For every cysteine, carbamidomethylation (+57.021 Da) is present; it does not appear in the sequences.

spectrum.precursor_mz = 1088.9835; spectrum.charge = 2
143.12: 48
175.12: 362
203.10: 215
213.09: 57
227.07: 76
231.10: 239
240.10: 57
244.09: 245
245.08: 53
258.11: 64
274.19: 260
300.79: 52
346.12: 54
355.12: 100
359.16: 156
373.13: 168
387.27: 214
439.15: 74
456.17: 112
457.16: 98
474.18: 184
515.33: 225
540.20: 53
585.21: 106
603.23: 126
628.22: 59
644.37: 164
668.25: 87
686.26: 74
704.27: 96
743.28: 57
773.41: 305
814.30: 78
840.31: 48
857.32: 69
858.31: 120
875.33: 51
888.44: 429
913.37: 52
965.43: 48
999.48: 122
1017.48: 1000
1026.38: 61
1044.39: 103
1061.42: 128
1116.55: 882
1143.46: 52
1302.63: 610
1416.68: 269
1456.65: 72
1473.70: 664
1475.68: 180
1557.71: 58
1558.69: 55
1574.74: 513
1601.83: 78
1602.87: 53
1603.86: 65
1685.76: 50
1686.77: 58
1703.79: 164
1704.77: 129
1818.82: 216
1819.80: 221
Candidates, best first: {"TEQDETGNWVEDEEQIVR": "99%"}
PTMs: none
Chemical formula: C90H137N25O38
Monoisotopic mass: 2175.9556 Da
Bonds covered: 16 of 17
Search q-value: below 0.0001
From protein: Dihydropyrimidine dehydrogenase [NADP(+)] (Dpyd, O89000)
Residues: 411-428
Measured neutral mass: 2175.952 Da
Order not fixed by the main ion series: T1-E2
Fragment annotation: 175.12: y1, 203.10: a2, 213.09: b2-H2O, 227.07: int(DE-H2O), 231.10: b2, 240.10: int(EQ-H2O), 244.09: int(QD), 245.08: int(DE), 258.11: int(EQ), 274.19: y2, 346.12: int(DET), 355.12: int(EQD-H2O), 359.16: b3, 373.13: int(EQD), 387.27: y3, 456.17: b4-H2O, 457.16: b4-NH3, 474.18: b4, 515.33: y4, 585.21: b5-H2O, 603.23: b5, 644.37: y5, 686.26: b6-H2O, 704.27: b6, 773.41: y6, 857.32: b8-H2O, 858.31: b8-NH3, 875.33: b8, 888.44: y7, 965.43: y16-NH3²⁺, 999.48: y8-H2O, 1017.48: y8, 1044.39: b9-NH3, 1061.42: b9, 1116.55: y9, 1143.46: b10-NH3, 1302.63: y10, 1416.68: y11, 1473.70: y12, 1557.71: y13-NH3, 1574.74: y13, 1685.76: y14-H2O, 1686.77: y14-NH3, 1703.79: y14, 1818.82: y15

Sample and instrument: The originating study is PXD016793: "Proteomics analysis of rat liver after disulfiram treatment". The sample comes from Rattus norvegicus. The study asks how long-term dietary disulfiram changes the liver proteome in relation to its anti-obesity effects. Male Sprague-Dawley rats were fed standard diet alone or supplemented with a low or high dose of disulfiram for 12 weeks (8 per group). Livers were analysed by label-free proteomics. The sample: strain: Sprague-Dawley; material: liver; treatment: none (standard diet alone); dose: 0 mg/kg body weight; medium: standard diet; time: 12 weeks. The proteins were cleaved with trypsin. Precursors were fragmented using HCD; instrument: Q Exactive.